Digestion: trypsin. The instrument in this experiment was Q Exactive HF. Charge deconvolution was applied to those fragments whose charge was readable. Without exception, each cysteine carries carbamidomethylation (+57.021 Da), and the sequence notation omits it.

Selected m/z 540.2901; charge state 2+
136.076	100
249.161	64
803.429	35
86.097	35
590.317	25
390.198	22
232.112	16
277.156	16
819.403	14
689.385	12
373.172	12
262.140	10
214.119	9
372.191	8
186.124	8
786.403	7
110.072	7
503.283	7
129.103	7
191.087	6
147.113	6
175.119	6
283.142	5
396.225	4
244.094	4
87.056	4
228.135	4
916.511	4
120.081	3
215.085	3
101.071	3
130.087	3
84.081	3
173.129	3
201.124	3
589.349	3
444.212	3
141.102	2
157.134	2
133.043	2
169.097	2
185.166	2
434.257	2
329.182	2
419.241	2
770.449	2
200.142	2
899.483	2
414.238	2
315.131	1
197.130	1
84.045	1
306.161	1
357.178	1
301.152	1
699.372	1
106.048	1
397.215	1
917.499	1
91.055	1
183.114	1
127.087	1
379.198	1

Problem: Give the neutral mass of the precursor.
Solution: First m/z − 1.00728, then × 2: 1078.566 Da.

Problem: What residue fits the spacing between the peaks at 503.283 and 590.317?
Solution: The interval measures 87.034 and matches serine (S), residue mass 87.032.

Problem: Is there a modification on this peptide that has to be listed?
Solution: None to report.

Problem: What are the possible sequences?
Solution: YLNVSIQDK
Reliability: 99%

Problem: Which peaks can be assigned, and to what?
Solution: 84.045 [immonium Q-17] | 84.081 [immonium K-17] | 86.097 [immonium L/I] | 87.056 [immonium N] | 101.071 [immonium Q] | 129.103 [y1-18] | 130.087 [y1-17] | 136.076 [immonium Y] | 147.113 [y1] | 173.129 [int. SI-28] | 183.114 [int. SI-18] | 186.124 [int. NV-28] | 200.142 [int. LN-28] | 201.124 [int. SI] | 214.119 [int. NV] | 228.135 [int. LN] | 244.094 [int. QD] | 249.161 [a2] | 262.140 [y2] | 277.156 [b2] | 283.142 [int. NVS-18] | 301.152 [int. NVS] | 329.182 [int. SIQ] | 357.178 [int. IQD] | 372.191 [y3-18] | 373.172 [y3-17] | 390.198 [y3] | 414.238 [int. LNVS] | 444.212 [int. SIQD] | 503.283 [y4] | 590.317 [y5] | 689.385 [y6] | 786.403 [y7-17] | 803.429 [y7] | 899.483 [y8-17] | 916.511 [y8]

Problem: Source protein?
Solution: Succinate dehydrogenase flavoprotein subunit (sdhA2, A0ABY3Z053), residues 488 to 496.